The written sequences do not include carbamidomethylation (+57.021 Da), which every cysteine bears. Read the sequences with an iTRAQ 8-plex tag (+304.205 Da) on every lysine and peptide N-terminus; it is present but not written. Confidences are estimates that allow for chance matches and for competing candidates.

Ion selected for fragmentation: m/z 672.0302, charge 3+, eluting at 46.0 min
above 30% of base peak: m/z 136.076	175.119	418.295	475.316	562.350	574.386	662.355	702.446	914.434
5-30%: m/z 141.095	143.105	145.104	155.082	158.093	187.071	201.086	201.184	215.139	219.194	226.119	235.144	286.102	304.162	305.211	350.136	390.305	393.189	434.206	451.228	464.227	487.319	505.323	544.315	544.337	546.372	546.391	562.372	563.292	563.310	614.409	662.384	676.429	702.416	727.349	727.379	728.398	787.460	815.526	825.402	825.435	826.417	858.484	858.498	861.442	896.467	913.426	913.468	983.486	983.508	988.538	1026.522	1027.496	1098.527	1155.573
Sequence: IGVQLTDSAYVVASMR (confident, 99%)
Calculated monoisotopic mass: 2013.0872 Da
Precursor error: -9.1 ppm
Cleavages seen: 14 of 15
Neutral mass: 2013.069 Da
Order not shown by the fragments: S14-M15
Fragment assignments: 136.076 -> immonium Y, 158.093 -> y1-NH3+, 175.119 -> y1+, 215.139 -> internal LT, 305.211 -> cleaved tag, 390.305 -> a1+, 393.189 -> y3+, 418.295 -> b1+, 464.227 -> y4+, 475.316 -> b2+, 546.391 -> a3+, 563.292 -> y5+, 574.386 -> b3+, 662.355 -> y6+, 702.446 -> b4+, 815.526 -> b5+, 825.435 -> y7+, 896.467 -> y8+, 983.508 -> y9+, 1098.527 -> y10+

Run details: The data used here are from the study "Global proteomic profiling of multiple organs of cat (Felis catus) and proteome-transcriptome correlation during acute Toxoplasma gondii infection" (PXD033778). Species sampled: Felis catus. Experimental condition: time: 7 days post-infection. Protease used: trypsin. For these measurements the instrument was TripleTOF 5600.